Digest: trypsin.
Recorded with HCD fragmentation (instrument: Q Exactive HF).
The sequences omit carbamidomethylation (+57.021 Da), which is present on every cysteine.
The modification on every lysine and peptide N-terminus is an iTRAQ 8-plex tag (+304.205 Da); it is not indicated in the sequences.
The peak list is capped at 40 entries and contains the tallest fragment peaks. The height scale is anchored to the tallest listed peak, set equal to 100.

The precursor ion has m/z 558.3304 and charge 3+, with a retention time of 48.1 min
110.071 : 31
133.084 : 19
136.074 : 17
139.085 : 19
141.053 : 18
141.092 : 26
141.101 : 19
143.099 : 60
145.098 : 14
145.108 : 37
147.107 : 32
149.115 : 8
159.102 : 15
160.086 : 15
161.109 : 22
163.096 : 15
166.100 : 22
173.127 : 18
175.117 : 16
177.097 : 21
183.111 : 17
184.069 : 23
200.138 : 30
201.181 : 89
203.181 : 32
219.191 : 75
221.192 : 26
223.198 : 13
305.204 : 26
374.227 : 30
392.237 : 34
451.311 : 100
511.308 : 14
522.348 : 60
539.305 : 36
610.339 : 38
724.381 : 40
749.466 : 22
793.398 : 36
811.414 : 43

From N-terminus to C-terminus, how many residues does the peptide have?
It contains 10 residues.

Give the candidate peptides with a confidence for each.
SFANSINLAK, 0.99

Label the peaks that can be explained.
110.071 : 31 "unassigned"
133.084 : 19 "unassigned"
136.074 : 17 "unassigned"
139.085 : 19 "unassigned"
141.053 : 18 "unassigned"
141.092 : 26 "unassigned"
141.101 : 19 "unassigned"
143.099 : 60 "unassigned"
145.098 : 14 "unassigned"
145.108 : 37 "unassigned"
147.107 : 32 "unassigned"
149.115 : 8 "unassigned"
159.102 : 15 "unassigned"
160.086 : 15 "unassigned"
161.109 : 22 "unassigned"
163.096 : 15 "unassigned"
166.100 : 22 "unassigned"
173.127 : 18 "unassigned"
175.117 : 16 "unassigned"
177.097 : 21 "unassigned"
183.111 : 17 "unassigned"
184.069 : 23 "unassigned"
200.138 : 30 "unassigned"
201.181 : 89 "unassigned"
203.181 : 32 "unassigned"
219.191 : 75 "unassigned"
221.192 : 26 "unassigned"
223.198 : 13 "unassigned"
305.204 : 26 "unassigned"
374.227 : 30 "unassigned"
392.237 : 34 "b1"
451.311 : 100 "y1"
511.308 : 14 "a2"
522.348 : 60 "y2"
539.305 : 36 "b2"
610.339 : 38 "b3"
724.381 : 40 "b4"
749.466 : 22 "y4"
793.398 : 36 "b5-H2O"
811.414 : 43 "b5"

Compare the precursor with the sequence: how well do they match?
With a calculated m/z of 558.3329, the error comes to -4.5 ppm.